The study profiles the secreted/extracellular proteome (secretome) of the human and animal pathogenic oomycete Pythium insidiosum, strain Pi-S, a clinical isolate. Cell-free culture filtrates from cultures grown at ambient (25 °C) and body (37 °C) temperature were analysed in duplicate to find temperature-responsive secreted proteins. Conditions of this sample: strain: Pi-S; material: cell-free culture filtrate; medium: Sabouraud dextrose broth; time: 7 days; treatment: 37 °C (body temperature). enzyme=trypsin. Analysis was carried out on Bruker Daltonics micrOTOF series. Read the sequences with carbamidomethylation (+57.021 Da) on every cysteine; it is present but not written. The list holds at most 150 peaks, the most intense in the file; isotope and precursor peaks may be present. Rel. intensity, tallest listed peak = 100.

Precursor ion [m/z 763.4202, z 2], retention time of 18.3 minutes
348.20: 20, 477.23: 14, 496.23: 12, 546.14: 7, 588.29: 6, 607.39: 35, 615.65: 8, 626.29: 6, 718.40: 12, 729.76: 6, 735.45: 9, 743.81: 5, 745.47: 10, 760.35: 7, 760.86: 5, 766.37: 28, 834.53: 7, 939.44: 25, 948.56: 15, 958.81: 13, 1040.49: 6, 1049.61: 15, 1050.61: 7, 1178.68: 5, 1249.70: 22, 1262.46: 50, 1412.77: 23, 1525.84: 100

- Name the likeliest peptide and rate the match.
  {"IYAETNVQPLHLK": 0.99}

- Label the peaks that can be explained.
  b3 (348.20), b4 (477.23), y5 (607.39), y6 (735.45), y7 (834.53), y8 (948.56), y9 (1049.61), y9 13C (1050.61), y11 (1249.70), y12 (1412.77), precursor (1525.84)